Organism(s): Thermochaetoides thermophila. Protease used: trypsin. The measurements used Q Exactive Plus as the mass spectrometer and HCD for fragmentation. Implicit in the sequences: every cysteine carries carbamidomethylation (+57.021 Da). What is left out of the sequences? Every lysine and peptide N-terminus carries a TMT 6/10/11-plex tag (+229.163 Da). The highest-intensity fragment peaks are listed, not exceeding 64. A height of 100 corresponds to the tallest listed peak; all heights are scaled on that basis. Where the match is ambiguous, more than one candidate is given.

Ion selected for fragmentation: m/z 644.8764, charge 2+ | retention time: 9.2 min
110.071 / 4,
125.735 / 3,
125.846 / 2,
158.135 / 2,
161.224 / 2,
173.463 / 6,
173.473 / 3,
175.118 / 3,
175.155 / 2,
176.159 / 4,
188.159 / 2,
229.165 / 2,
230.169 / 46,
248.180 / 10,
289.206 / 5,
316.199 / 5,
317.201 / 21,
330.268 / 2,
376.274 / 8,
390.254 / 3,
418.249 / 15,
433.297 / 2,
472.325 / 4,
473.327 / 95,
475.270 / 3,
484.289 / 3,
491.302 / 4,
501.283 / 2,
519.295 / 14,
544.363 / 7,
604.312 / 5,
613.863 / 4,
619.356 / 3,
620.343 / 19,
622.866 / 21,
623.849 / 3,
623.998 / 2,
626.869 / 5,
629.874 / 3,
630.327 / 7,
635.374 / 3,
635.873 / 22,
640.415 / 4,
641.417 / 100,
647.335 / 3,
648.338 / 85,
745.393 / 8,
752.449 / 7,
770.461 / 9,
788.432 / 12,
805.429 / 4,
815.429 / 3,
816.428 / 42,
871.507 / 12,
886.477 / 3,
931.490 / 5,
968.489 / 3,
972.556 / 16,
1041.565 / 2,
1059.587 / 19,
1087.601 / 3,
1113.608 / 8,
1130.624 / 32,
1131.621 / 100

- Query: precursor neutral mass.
  Evaluating 2 × (m/z − 1.00728) gives 1287.738 Da.

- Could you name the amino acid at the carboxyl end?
  Lysine, K.

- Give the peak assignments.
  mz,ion
376.274,y1 +K
473.327,y2 +P
544.363,y3 +A
641.417,y4 +P
770.461,y5 +E
871.507,y6 +T
972.556,y7 +T
317.201,b1 +S
418.249,b2 +T
519.295,b3 +T
648.338,b4 +E
745.393,b5 +P
816.428,b6 +A
752.449,y5-H2O
501.283,b3-H2O
630.327,b4-H2O
289.206,a1
390.254,a2
491.302,a3
620.343,a4
788.432,a6
635.873,p-H2O²⁺
230.169,intact tag

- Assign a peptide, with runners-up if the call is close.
  STTEPAPK - 99%

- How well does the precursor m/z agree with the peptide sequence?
  Referenced to the computed m/z of 644.8793, the error is -4.5 ppm.